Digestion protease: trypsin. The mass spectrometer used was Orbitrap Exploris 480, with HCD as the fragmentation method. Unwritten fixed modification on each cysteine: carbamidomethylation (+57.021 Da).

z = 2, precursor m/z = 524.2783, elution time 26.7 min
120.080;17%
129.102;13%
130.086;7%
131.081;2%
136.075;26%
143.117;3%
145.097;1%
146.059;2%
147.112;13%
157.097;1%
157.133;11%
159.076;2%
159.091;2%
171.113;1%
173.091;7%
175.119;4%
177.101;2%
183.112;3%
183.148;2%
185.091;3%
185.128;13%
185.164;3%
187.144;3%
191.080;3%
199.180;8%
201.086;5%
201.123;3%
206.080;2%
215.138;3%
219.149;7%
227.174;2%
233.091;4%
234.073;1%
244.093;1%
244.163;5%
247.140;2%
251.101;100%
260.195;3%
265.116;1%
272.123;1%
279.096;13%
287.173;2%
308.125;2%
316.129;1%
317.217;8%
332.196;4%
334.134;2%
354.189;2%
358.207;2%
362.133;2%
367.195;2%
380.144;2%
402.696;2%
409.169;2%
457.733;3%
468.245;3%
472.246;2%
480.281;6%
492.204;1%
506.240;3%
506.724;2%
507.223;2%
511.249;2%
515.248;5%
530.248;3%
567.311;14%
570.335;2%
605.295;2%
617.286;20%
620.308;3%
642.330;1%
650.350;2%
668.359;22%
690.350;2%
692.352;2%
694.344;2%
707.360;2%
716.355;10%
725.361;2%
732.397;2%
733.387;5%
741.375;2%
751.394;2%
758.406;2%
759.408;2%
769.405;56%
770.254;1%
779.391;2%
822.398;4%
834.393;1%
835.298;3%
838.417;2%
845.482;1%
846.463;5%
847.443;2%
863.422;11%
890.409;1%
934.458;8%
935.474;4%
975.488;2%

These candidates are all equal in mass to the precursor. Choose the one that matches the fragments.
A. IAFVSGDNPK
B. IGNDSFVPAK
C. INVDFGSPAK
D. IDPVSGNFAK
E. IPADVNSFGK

Final answer: A, IAFVSGDNPK.

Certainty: firm
Fragment annotation: {"immonium F": 120.080, "y1-H2O": 129.102, "y1-NH3": 130.086, "y1": 147.112, "a2": 157.133, "b2": 185.128, "y2": 244.163, "b3": 332.196, "y3": 358.207, "y6": 617.286, "y7": 716.355, "y8": 863.422, "y9": 934.458}